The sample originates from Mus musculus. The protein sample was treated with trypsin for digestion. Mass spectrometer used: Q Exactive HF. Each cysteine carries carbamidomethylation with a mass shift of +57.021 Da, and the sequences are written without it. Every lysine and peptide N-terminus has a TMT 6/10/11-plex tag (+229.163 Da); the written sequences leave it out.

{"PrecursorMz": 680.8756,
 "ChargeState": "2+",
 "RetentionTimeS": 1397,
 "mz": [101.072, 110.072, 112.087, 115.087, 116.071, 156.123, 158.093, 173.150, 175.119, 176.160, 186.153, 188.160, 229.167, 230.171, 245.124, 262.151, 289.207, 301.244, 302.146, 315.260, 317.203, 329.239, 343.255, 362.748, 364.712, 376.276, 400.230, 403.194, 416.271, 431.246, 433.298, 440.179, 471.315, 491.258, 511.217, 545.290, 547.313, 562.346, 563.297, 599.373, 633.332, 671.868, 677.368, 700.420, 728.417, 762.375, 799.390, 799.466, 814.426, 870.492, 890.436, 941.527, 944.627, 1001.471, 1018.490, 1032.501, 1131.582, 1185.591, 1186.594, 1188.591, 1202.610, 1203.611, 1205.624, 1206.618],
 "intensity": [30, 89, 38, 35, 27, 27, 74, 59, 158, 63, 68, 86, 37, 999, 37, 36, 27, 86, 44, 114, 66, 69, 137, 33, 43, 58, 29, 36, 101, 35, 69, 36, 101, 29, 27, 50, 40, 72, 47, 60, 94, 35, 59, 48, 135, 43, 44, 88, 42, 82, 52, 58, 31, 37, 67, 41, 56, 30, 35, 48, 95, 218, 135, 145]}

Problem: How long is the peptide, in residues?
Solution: Residue count: 11.

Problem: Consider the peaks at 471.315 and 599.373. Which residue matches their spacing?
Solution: The gap amounts to 128.058; the matching residue is glutamine (Q) at residue mass 128.059.

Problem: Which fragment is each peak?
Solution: y1 at 175.119, y2 at 262.151, y5 at 491.258, y7 at 633.332, y8 at 762.375, y9 at 890.436, y10 at 1018.490, b1 at 343.255, b2 at 471.315, b3 at 599.373, b4 at 728.417, b6 at 870.492, b7 at 941.527, y1-NH3 at 158.093, y2-NH3 at 245.124, y3-NH3 at 302.146, y4-NH3 at 403.194, y10-NH3 at 1001.471, a1 at 315.260, a4 at 700.420, parent-H2O^2 at 671.868, Imm-Q at 101.072, Imm-R-NH3 at 112.087, tag ion at 230.171

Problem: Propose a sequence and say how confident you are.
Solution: LQQEAAATGSR
Est. probability: 0.99
Lower-ranked matches: n/a
Probable co-eluting peptide: VSMHDEGK, charge 2, m/z 680.87; its peaks: y1 at 376.276, b2 at 416.271, y2 at 433.298, b3 at 547.313, y4 at 677.368, y5 at 814.426, y7 at 1032.501